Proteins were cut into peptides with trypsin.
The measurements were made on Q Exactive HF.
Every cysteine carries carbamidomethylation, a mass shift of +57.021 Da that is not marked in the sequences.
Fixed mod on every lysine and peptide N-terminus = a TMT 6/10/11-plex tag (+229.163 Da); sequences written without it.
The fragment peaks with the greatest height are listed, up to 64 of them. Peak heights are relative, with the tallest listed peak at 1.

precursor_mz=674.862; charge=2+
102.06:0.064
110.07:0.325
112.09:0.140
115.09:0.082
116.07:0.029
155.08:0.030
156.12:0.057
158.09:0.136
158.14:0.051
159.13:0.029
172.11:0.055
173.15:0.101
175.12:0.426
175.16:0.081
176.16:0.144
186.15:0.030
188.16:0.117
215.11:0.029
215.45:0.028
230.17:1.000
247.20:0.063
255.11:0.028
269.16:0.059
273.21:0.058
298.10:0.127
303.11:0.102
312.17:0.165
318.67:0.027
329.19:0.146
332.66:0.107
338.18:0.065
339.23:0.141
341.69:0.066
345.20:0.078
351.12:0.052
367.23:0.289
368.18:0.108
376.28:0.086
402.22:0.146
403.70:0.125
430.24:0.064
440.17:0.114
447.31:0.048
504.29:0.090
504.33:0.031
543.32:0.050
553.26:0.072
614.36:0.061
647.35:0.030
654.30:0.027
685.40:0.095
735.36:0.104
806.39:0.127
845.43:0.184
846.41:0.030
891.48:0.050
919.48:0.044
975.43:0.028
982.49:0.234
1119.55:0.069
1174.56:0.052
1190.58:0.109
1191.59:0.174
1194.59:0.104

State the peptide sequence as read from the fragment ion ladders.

The precursor sits at m/z 674.862 with charge 2+, so the neutral mass is 1347.709 Da.

y series, read from the C-terminus, starting from water plus a proton (19.018):
y1 175.12: +156.10 = R
y3 329.19: +154.07 = a mass that would fit G + P
y4 430.24: +101.05 = T
y5 543.32: +113.08 = L/I
y6 614.36: +71.04 = A
y7 685.40: +71.04 = A
y8 845.43: +160.03 = C(+57.02)
y9 982.49: +137.06 = H
How far from the last y ion to MH+? 366.23 = H with the terminal +229.16

b ions in order from the N-terminus, measured from a proton (1.007):
b1 367.23: +366.22 = H with the terminal +229.16
b2 504.29: +137.06 = H
b4 735.36: +231.07 = a mass that would fit A + C(+57.02)
b5 806.39: +71.03 = A
b6 919.48: +113.09 = L/I

From these steps alone: HHCAALT(154.07 Da)R. L is written for L/I.

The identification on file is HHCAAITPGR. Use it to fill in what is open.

154.07 Da is PG, whose residues add up to 154.074.
The whole peptide comes to 1347.703 Da, against 1347.709 measured.

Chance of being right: 99%
Peak assignments: 175.12 is y1 +R | 329.19 is y3 +PG | 430.24 is y4 +T | 543.32 is y5 +I | 614.36 is y6 +A | 685.40 is y7 +A | 845.43 is y8 +C | 982.49 is y9 +H | 367.23 is b1 +H | 504.29 is b2 +H | 735.36 is b4 +CA | 806.39 is b5 +A | 403.70 is b5^2 | 919.48 is b6 +I | 158.09 is y1-NH3 | 215.11 is y2-NH3 | 312.17 is y3-NH3 | 339.23 is a1 | 891.48 is a6 | 155.08 is int. PG | 298.10 is int. HC | 303.11 is int. CAA | 440.17 is int. HCAA | 110.07 is H immonium | 112.09 is R-NH3 immonium | 230.17 is tag ion